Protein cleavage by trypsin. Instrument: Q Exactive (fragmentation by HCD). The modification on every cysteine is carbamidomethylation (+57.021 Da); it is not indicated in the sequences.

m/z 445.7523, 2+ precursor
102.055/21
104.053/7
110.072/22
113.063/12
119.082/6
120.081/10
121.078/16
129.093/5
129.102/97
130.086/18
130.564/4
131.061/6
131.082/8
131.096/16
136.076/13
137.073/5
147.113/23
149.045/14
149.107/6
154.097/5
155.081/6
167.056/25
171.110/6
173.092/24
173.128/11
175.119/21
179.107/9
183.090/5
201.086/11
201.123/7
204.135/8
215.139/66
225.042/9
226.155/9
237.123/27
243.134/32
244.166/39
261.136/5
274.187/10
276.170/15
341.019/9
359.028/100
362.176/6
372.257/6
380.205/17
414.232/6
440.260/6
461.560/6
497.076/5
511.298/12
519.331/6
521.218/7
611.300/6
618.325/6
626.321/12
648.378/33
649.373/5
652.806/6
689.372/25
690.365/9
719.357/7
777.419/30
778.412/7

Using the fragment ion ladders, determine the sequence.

Taking the precursor at m/z 445.7523 with its charge of 2+, we get a neutral mass of 889.490 Da.

y series, C-terminal end first, starting from the mass of water plus a proton (19.018):
y1 147.113: +128.095 = K
y2 244.166: +97.053 = P
y3 372.257: +128.091 = K
y4 519.331: +147.074 = F
y5 648.378: +129.047 = E
y6 777.419: +129.041 = E
From the last y ion to the intact peptide (MH+): 113.08 = L/I

Answer: the peptide is LEEFKPK, with calculated mass 889.491 Da. The steps do not tell L from I, so the letters chosen there are not shown by the ladders.

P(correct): 0.99
Marked peaks: 102.055 is imm(E), 120.081 is imm(F), 129.102 is y1-H2O, 130.086 is y1-NH3, 147.113 is y1, 215.139 is a2, 226.155 is y2-H2O, 243.134 is b2, 244.166 is y2, 372.257 is y3, 380.205 is y6-H2O(2+), 519.331 is y4, 648.378 is y5, 777.419 is y6